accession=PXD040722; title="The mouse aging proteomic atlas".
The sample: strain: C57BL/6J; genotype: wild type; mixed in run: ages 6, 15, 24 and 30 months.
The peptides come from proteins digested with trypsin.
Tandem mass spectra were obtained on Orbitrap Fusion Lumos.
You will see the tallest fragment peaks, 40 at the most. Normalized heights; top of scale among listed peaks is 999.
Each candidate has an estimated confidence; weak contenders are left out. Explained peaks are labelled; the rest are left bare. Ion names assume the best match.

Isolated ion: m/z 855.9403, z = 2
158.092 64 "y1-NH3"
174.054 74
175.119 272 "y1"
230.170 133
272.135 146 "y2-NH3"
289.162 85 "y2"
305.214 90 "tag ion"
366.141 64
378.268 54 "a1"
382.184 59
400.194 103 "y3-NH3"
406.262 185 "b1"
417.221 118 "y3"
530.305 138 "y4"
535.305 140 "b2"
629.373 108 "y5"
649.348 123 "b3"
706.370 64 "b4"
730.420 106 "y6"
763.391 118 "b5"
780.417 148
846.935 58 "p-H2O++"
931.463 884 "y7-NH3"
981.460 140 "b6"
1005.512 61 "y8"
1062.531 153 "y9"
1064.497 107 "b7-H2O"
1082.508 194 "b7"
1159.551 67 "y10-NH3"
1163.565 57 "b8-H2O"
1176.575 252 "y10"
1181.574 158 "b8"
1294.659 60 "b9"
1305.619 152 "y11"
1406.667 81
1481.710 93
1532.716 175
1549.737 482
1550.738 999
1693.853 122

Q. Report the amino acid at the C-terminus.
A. Arginine, R.

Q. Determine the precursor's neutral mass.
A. Neutral mass = 2 × (m/z − 1.00728) = 1709.866 Da.

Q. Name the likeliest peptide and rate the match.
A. (tmtpro)-TENGGW(diox)TVIQNR
Match confidence: 0.90